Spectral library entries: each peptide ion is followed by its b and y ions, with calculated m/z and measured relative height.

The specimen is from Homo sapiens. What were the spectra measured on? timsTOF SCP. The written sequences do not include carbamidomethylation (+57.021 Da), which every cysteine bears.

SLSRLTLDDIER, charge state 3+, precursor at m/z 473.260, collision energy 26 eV
329.698 : 785 [b6²⁺]
417.246 : 363 [y3]
532.273 : 523 [y4]
557.341 : 280 [b5]
609.328 : 684 [y10²⁺]
647.299 : 262 [y5]
658.388 : 630 [b6]
760.384 : 999 [y6]
1001.526 : 434 [b9]

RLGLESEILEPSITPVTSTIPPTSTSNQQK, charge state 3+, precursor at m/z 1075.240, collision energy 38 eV
403.230 : 792 [y3]
517.273 : 414 [y4]
544.273 : 999 [y10²⁺]
570.817 : 64 [b10²⁺]
745.378 : 678 [y14²⁺]
843.439 : 492 [y16²⁺]
918.509 : 671 [b17²⁺]
1011.583 : 342 [b9]
1069.091 : 871 [b20²⁺]
1087.538 : 228 [y10]
1140.626 : 792 [b10]

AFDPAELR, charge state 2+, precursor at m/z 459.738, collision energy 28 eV
288.203 : 346 [y2]
334.140 : 315 [b3]
417.246 : 323 [y3]
488.283 : 458 [y4]
585.336 : 999 [y5]
700.362 : 165 [y6]

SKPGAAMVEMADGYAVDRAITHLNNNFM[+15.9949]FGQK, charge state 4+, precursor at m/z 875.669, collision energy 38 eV
108.571 : 66 [b2²⁺]
216.134 : 999 [b2]
370.208 : 808 [b4]
479.261 : 845 [y4]
512.283 : 316 [b6]
614.793 : 925 [y10²⁺]
742.392 : 558 [b8]
773.365 : 757 [y6]
871.434 : 242 [b9]
887.408 : 566 [y7]
1115.494 : 250 [y9]

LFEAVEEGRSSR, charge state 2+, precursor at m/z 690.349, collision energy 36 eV
349.183 : 225 [y3]
390.202 : 193 [b3]
461.239 : 172 [b4]
691.348 : 999 [y6]
818.393 : 62 [b7]
820.391 : 259 [y7]
1031.516 : 121 [b9]
1118.548 : 165 [b10]